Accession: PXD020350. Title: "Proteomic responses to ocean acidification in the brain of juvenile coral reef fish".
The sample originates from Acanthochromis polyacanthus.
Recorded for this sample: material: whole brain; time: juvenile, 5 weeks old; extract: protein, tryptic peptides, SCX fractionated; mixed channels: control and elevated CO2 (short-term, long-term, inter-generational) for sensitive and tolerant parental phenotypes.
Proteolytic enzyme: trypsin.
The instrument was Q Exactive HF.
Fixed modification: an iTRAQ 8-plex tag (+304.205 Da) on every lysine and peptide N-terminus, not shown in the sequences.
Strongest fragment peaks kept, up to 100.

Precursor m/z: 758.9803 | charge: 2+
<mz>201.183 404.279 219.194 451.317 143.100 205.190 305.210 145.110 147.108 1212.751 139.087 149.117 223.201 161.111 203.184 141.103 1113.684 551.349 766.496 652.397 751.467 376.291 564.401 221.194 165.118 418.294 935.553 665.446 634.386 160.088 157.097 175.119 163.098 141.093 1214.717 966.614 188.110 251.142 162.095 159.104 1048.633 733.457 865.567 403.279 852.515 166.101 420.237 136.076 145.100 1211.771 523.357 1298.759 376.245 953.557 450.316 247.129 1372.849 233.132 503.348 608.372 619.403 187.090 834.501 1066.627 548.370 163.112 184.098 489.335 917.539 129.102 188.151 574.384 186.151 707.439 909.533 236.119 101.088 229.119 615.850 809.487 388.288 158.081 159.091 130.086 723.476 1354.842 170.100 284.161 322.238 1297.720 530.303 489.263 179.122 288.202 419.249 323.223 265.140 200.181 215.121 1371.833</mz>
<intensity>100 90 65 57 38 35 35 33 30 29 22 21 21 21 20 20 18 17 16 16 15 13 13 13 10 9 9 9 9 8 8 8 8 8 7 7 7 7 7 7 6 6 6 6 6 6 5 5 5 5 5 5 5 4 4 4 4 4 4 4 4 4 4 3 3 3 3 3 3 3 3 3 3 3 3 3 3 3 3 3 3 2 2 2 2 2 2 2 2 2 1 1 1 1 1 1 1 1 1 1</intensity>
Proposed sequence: VFTVTTIK - 0.99
Modified residues: only the fixed ones
Monoisotopic mass: 1515.9486 Da
Error: -1.7 ppm
Share of listed intensity explained: 34%
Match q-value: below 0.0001
Measured neutral mass: 1515.946 Da
Order taken from the database: none
Peaks accounted for: [(404.279, "b1"), (451.317, "y1"), (305.210, "whole tag"), (1113.684, "y7"), (551.349, "b2"), (766.496, "y4"), (652.397, "b3"), (751.467, "b4"), (376.291, "a1"), (564.401, "y2"), (935.553, "b6-H2O"), (665.446, "y3"), (634.386, "b3-H2O"), (966.614, "y6"), (1048.633, "b7-H2O"), (733.457, "b4-H2O"), (865.567, "y5"), (852.515, "b5"), (523.357, "a2"), (953.557, "b6"), (834.501, "b5-H2O"), (1066.627, "b7")]